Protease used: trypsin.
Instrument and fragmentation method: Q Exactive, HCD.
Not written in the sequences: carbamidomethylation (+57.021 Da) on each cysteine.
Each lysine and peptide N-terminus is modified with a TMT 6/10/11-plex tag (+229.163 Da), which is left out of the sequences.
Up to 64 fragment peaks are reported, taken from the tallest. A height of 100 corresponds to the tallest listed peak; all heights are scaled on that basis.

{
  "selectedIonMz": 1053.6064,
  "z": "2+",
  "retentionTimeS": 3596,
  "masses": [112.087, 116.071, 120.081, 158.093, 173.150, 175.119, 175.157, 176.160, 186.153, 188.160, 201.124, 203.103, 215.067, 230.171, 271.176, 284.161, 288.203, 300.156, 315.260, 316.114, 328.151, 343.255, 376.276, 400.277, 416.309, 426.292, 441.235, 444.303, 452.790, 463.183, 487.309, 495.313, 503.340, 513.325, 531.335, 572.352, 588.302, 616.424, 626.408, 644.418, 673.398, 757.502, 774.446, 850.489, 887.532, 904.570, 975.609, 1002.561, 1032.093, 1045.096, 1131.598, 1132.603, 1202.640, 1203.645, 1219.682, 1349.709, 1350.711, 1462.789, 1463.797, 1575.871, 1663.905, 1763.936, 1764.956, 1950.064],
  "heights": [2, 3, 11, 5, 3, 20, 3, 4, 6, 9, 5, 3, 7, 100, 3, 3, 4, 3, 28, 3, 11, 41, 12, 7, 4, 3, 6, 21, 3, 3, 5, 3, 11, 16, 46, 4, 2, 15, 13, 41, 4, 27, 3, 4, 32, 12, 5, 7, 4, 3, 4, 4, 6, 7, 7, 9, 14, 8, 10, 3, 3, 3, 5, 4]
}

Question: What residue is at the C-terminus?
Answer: Arginine (R).

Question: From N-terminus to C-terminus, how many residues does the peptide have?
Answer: 17 residues.

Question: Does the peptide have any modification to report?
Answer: Nope.

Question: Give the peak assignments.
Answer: y1 (175.119); y2 (288.203); y5 (572.352); y6 (673.398); y7 (774.446); y8 (887.532); y9 (1002.561); y10 (1131.598); y11 (1202.640); y12 (1349.709); y13 (1462.789); y14 (1575.871); b1 (343.255); b2 (444.303); b3 (531.335); b4 (644.418); b5 (757.502); b6 (904.570); b7 (975.609); b9 (1219.682); y1-NH3 (158.093); y2-NH3 (271.176); b2-H2O (426.292); b3-H2O (513.325); b4-H2O (626.408); a1 (315.260); a2 (416.309); a3 (503.340); a4 (616.424); p-NH3(2+) (1045.096); int. SI (201.124); int. TT (203.103); int. AED (316.114); int. FAED (463.183); imm. R-NH3 (112.087); imm. F (120.081); whole tag (230.171); y10+i (1132.603); y11+i (1203.645); y13+i (1463.797)

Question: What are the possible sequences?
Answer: LTSIIFAEDITTGQVLR [99%]

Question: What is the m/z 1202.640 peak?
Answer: You are looking at y11 at m/z 1202.640, which corresponds to the last 11 residues (AEDITTGQVLR), charge 1+.

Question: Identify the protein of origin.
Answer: Nuclear pore membrane glycoprotein 210 (Nup210, Q9QY81), residues 92 to 108.

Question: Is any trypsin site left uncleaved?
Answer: None present.

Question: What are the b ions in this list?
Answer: b1, b2, b3, b4, b5, b6, b7 and b9.